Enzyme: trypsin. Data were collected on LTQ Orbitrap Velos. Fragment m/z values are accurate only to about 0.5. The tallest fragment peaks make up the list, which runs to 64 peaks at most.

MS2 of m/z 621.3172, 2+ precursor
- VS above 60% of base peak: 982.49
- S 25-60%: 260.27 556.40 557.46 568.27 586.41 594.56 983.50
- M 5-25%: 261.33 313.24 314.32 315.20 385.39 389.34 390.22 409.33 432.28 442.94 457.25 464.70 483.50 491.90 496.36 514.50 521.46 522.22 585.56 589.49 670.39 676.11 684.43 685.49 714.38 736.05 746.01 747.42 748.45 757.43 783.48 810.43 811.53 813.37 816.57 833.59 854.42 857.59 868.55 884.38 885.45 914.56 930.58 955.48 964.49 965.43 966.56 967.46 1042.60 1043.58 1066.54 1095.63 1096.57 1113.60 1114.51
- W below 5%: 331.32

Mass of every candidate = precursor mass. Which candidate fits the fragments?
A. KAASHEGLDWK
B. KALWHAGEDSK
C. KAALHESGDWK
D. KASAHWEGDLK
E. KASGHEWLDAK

D fits best.

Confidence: 99%
Peak identities:
* 260.27 = y2
* 432.28 = y4
* 442.94 = y7++
* 491.90 = b9++
* 557.46 = y10++
* 747.42 = y6
* 748.45 = y6 isotope
* 810.43 = b7
* 811.53 = b7 isotope
* 884.38 = y7
* 885.45 = y7 isotope
* 955.48 = y8
* 964.49 = b9-H2O
* 965.43 = b9-NH3
* 966.56 = b9-NH3 isotope
* 982.49 = b9
* 983.50 = b9 isotope
* 1042.60 = y9
* 1043.58 = y9 isotope
* 1095.63 = b10
* 1113.60 = y10
* 1114.51 = y10 isotope